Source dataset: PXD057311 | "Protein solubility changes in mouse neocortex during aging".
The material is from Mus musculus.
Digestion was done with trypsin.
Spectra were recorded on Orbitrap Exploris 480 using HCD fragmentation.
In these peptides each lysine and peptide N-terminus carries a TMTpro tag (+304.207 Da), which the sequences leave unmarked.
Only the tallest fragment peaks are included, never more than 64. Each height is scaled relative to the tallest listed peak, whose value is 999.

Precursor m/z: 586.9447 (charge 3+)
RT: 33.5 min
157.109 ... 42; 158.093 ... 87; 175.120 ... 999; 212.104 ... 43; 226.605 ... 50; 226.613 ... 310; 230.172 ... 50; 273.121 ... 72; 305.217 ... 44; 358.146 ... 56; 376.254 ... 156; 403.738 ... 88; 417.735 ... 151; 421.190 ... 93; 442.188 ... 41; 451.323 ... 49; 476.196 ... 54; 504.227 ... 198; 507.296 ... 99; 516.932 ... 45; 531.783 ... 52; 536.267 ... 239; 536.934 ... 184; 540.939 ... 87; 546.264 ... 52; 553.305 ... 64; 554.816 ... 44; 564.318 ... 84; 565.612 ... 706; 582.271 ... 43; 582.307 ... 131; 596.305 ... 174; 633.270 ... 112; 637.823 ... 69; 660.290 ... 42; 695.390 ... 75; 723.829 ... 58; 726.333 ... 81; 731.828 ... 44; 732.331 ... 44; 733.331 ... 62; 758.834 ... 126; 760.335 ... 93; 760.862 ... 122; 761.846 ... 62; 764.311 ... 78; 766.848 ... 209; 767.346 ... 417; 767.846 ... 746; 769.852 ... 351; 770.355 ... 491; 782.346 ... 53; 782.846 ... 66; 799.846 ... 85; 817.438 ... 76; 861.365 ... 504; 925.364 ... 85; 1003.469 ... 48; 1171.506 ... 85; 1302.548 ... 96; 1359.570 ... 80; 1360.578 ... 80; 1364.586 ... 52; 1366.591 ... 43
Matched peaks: 175.120 is y1, 421.190 is y3, 925.364 is y7, 376.254 is b1, 507.296 is b2, 564.318 is b3, 417.735 is b5++, 531.783 is b7++, 596.305 is b8++, 157.109 is y1-H2O, 158.093 is y1-NH3, 273.121 is y2-NH3, 504.227 is y4-CH4SO, 633.270 is y5-CH4SO, 764.311 is y6-CH4SO, 861.365 is y7-CH4SO, 817.438 is b5-NH3, 726.333 is b10-H2O++, 565.612 is parent-CH4SO+++, 358.146 is internal PME, 305.217 is cleaved tag
Peptide: AMGNRPMEM[Oxidation]MDR
How sure: strong, 90%
Other contenders: AMGNRPMEMM[Oxidation]DR (very weak, 5%)
These differ only in where the modification sits.
Mods: oxidation on M9 | Calculated monoisotopic mass: 1757.8006 Da | Mass error: +6.6 ppm | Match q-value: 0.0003 | Neutral mass: 1757.812 Da | Order taken from the database: N4-R5, P6-M7, M10-D11